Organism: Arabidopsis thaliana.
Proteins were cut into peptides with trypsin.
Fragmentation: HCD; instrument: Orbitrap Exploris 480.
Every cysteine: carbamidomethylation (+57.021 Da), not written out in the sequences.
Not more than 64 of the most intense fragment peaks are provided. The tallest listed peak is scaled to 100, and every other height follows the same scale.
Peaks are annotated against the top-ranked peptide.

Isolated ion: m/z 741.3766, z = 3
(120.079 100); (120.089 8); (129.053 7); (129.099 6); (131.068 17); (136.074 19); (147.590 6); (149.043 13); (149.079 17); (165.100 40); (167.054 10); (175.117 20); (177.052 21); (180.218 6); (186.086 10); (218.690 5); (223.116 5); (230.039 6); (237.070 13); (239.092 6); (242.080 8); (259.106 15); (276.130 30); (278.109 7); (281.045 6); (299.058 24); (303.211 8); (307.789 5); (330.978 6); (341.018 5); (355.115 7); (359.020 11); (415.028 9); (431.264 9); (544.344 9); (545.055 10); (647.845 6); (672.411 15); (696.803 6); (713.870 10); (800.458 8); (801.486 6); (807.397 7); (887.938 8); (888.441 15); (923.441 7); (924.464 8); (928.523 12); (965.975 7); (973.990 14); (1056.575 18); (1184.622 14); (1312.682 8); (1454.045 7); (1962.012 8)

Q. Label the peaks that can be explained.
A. {"175.12": "y1 +R", "303.21": "y2 +K", "431.26": "y3 +Q", "544.34": "y4 +L", "672.41": "y5 +Q", "800.46": "y6 +Q", "928.52": "y7 +Q", "1056.58": "y8 +Q", "1184.62": "y9 +Q", "1312.68": "y10 +Q", "713.87": "y11^2+ +N", "887.94": "y14^2+ +YNA", "923.44": "y15^2+ +A", "973.99": "y16^2+ +T", "276.13": "b2 +FQ", "259.11": "b2-NH3", "186.09": "internal NA", "278.11": "internal YN", "120.08": "immonium F", "136.07": "immonium Y", "888.44": "y14^2+ isotope"}

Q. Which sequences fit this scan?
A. FQTAYNANQQQQQQLQKR [99%]

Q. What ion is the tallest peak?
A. m/z 120.079 = immonium F; the immonium ion of phenylalanine.

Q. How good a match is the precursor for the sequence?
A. The theoretical m/z is 741.3736, which gives an error of +4.1 ppm.